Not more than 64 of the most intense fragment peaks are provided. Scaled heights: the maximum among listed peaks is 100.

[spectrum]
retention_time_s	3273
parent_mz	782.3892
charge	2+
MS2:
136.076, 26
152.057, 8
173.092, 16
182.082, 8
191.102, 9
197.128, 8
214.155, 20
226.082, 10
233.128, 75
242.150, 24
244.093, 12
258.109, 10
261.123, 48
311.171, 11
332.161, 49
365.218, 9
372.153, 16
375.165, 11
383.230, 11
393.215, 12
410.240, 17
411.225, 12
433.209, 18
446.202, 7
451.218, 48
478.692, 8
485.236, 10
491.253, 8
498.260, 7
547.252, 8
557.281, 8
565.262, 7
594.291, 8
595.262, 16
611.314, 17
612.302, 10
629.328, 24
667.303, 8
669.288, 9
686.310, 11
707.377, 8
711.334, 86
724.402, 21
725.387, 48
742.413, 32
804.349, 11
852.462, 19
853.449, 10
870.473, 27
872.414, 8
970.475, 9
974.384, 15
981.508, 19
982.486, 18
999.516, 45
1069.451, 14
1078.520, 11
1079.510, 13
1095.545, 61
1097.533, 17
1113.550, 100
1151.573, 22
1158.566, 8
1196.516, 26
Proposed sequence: QLSVSNLQENPYAT
Estimated confidence: near certain, 99%
Modifications: none | Elemental formula: C67H106N18O25 | Theoretical neutral mass: 1562.7577 Da | Error: +4.0 ppm | Bond coverage: 7 of 13 | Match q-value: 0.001 | Taxon: Homo sapiens
Assignments: 191.102 [y2]; 451.218 [y4]; 565.262 [y5]; 242.150 [b2]; 629.328 [b6]; 742.413 [b7]; 870.473 [b8]; 999.516 [b9]; 1113.550 [b10]; 173.092 [y2-H2O]; 433.209 [y4-H2O]; 547.252 [y5-H2O]; 804.349 [y7-H2O]; 311.171 [b3-H2O]; 410.240 [b4-H2O]; 411.225 [b4-NH3]; 498.260 [b5-NH3]; 611.314 [b6-H2O]; 612.302 [b6-NH3]; 724.402 [b7-H2O]; 725.387 [b7-NH3]; 852.462 [b8-H2O]; 853.449 [b8-NH3]; 981.508 [b9-H2O]; 982.486 [b9-NH3]; 1095.545 [b10-H2O]; 214.155 [a2]; 226.082 [int EN-H2O]; 233.128 [int PY-CO]; 244.093 [int EN]; 258.109 [int QE]; 261.123 [int PY]; 332.161 [int PYA]; 372.153 [int QEN]; 375.165 [int NPY]; 446.202 [int NPYA]; 485.236 [int NLQE]; 136.076 [immonium Y]

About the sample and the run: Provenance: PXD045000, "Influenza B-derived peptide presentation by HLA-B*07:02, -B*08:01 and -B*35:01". Organism(s): Homo sapiens. No enzymatic digestion preceded the measurement of these peptides. Which instrument? Q Exactive.